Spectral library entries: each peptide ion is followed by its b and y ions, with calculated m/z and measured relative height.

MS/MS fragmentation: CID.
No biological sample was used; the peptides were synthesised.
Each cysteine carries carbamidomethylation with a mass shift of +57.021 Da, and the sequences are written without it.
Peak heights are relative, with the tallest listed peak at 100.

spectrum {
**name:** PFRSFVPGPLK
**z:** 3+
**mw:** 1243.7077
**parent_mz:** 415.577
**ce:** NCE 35
Peak	m/z	Height	assignment
1	147.113	3	y1
2	256.166	60	y5^2
3	305.700	2	y6^2
4	318.169	18	b5^2
5	357.250	3	y3
6	367.703	87	b6^2
7	401.230	3	b3
8	444.740	3	b8^2
9	488.262	1	b4
10	493.266	12	b9^2
11	500.801	3	y9^2
12	511.324	100	y5
13	549.808	5	b10^2
14	574.335	14	y10^2
15	610.392	1	y6
16	635.330	18	b5
17	734.398	26	b6
}

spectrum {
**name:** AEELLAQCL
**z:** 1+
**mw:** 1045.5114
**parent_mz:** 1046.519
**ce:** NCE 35
Peak	m/z	Height	assignment
1	292.133	1	y2
2	330.130	4	b3
3	420.191	20	y3
4	443.214	11	b4
5	491.228	21	y4
6	556.298	31	b5
7	604.312	20	y5
8	627.335	52	b6
9	717.396	14	y6
10	755.393	79	b7
11	846.439	11	y7
12	915.424	100	b8
}

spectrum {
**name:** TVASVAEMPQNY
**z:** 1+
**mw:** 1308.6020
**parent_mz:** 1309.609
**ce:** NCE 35
Peak	m/z	Height	assignment
1	424.183	1	y3
2	458.261	2	b5
3	521.235	100	y4
4	652.276	42	y5
5	658.341	8	b7
6	781.319	11	y6
7	789.381	36	b8
8	852.356	17	y7
9	886.434	2	b9
10	951.424	4	y8
11	1014.492	6	b10
12	1038.456	9	y9
13	1109.493	14	y10
14	1128.535	26	b11
}

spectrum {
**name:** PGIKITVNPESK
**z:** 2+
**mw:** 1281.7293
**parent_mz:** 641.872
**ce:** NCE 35
Peak	m/z	Height	assignment
1	234.145	20	y2
2	268.166	17	b3
3	337.179	1	y6^2
4	355.234	2	b7^2
5	363.187	2	y3
6	396.261	24	b4
7	412.255	5	b8^2
8	444.245	16	y8^2
9	460.240	38	y4
10	460.782	9	b9^2
11	508.293	15	y9^2
12	509.345	23	b5
13	525.303	6	b10^2
14	564.835	12	y10^2
15	568.819	7	b11^2
16	574.283	24	y5
17	593.346	24	y11^2
18	610.392	19	b6
19	673.352	20	y6
20	709.461	21	b7
21	774.399	100	y7
22	823.504	34	b8
23	887.483	98	y8
24	920.556	2	b9
25	1015.578	29	y9
26	1049.599	44	b10
27	1128.662	2	y10
28	1136.631	12	b11
29	1185.684	2	y11
}

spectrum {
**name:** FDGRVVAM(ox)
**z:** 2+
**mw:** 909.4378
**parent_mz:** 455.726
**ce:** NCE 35
Peak	m/z	Height	assignment
1	166.053	67	y1
2	237.090	84	y2
3	263.103	32	b2
4	320.124	2	b3
5	324.679	2	y6^2
6	336.159	15	y3
7	337.685	2	b6^2
8	373.203	6	b7^2
9	382.192	4	y7^2
10	435.227	10	y4
11	476.225	4	b4
12	575.294	18	b5
13	591.328	5	y5
14	648.350	73	y6
15	674.362	100	b6
16	745.399	97	b7
17	763.377	18	y7
}

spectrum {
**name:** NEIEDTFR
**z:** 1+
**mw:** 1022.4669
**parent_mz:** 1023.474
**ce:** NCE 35
Peak	m/z	Height	assignment
1	322.187	6	y2
2	357.177	6	b3
3	423.235	96	y3
4	486.219	3	b4
5	538.262	43	y4
6	601.246	3	b5
7	667.305	8	y5
8	702.294	7	b6
9	780.389	100	y6
10	849.362	4	b7
11	909.431	6	y7
}

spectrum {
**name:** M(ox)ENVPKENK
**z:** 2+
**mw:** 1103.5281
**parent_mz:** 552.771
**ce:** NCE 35
Peak	m/z	Height	assignment
1	261.156	23	y2
2	277.085	17	b2
3	390.198	13	y3
4	391.128	17	b3
5	414.732	7	y7^2
6	422.697	3	b7^2
7	479.719	23	b8^2
8	490.197	73	b4
9	518.293	17	y4
10	615.346	100	y5
11	714.414	20	y6
12	715.344	7	b6
13	828.457	27	y7
14	844.387	30	b7
15	957.500	13	y8
16	958.430	20	b8
}

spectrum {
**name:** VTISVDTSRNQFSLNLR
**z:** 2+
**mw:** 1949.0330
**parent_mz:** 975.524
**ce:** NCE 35
Peak	m/z	Height	assignment
1	401.239	1	b4
2	402.246	2	y3
3	480.261	2	b9^2
4	515.330	3	y4
5	574.320	2	y9^2
6	601.312	1	b11^2
7	602.362	8	y5
8	615.335	2	b6
9	617.836	2	y10^2
10	668.360	100	y11^2
11	716.383	2	b7
12	718.362	3	b13^2
13	725.873	6	y12^2
14	749.430	11	y6
15	774.904	2	b14^2
16	775.408	4	y13^2
17	803.415	4	b8
18	818.924	5	y14^2
19	831.926	4	b15^2
20	875.466	8	y15^2
21	877.489	9	y7
22	888.468	4	b16^2
23	925.990	3	y16^2
24	959.516	11	b9
25	991.532	14	y8
26	1073.559	7	b10
27	1201.617	6	b11
28	1234.665	2	y10
29	1335.713	1	y11
30	1348.686	8	b12
31	1435.718	3	b13
32	1450.740	3	y12
33	1548.802	4	b14
34	1549.808	2	y13
35	1662.845	4	b15
36	1775.929	7	b16
}

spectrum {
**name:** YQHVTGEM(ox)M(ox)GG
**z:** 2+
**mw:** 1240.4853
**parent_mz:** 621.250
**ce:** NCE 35
Peak	m/z	Height	assignment
1	280.096	22	y3
2	292.129	8	b2
3	427.132	48	y4
4	429.188	17	b3
5	475.689	7	y9^2
6	481.705	16	b8^2
7	528.257	62	b4
8	539.718	11	y10^2
9	555.223	74	b9^2
10	556.174	34	y5
11	583.734	100	b10^2
12	613.196	29	y6
13	629.304	23	b5
14	686.326	12	b6
15	714.243	59	y7
16	813.312	15	y8
17	815.368	56	b7
18	950.371	17	y9
19	962.404	46	b8
}